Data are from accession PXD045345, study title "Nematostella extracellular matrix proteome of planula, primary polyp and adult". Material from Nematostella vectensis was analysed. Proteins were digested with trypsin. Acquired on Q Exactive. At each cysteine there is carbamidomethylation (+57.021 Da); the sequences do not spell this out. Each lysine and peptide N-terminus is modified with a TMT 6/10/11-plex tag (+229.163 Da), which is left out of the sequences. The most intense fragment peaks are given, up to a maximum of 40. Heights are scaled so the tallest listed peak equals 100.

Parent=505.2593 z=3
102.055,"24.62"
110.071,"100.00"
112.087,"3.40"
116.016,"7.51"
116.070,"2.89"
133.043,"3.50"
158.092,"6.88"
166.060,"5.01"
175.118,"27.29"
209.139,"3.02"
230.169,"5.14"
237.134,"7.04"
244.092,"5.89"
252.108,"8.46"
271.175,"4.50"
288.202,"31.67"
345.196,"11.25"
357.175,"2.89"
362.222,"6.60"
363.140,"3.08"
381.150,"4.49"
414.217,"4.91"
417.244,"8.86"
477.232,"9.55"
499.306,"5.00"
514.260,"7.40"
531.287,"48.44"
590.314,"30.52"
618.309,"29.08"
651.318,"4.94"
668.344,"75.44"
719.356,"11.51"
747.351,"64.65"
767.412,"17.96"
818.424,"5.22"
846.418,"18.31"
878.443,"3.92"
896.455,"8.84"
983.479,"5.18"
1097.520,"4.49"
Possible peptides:
1. DCIEVHNELR: 99%
Elemental formula: C60[13C]4H105N18[15N]O21S
Calculated monoisotopic mass: 1512.7558 Da
Matched intensity: 95%
Bonds covered: 8 of 9
Precursor neutral mass: 1512.756 Da
Residues the ladder does not order: C2-I3
Assignments: 102.055 is Imm-E | 110.071 is Imm-H | 112.087 is Imm-R-17 | 133.043 is Imm-C(cam) | 158.092 is y1-17 | 175.118 is y1 | 209.139 is internal VH-28 | 230.169 is intact tag | 237.134 is internal VH | 244.092 is internal NE | 252.108 is internal HN | 271.175 is y2-17 | 288.202 is y2 | 345.196 is b1 | 357.175 is internal NEL | 363.140 is internal HNE-18 | 381.150 is internal HNE | 417.244 is y3 | 477.232 is a2 | 514.260 is y4-17 | 531.287 is y4 | 590.314 is a3 | 618.309 is b3 | 651.318 is y5-17 | 668.344 is y5 | 719.356 is a4 | 747.351 is b4 | 767.412 is y6 | 818.424 is a5 | 846.418 is b5 | 878.443 is y7-18 | 896.455 is y7 | 983.479 is b6 | 1097.520 is b7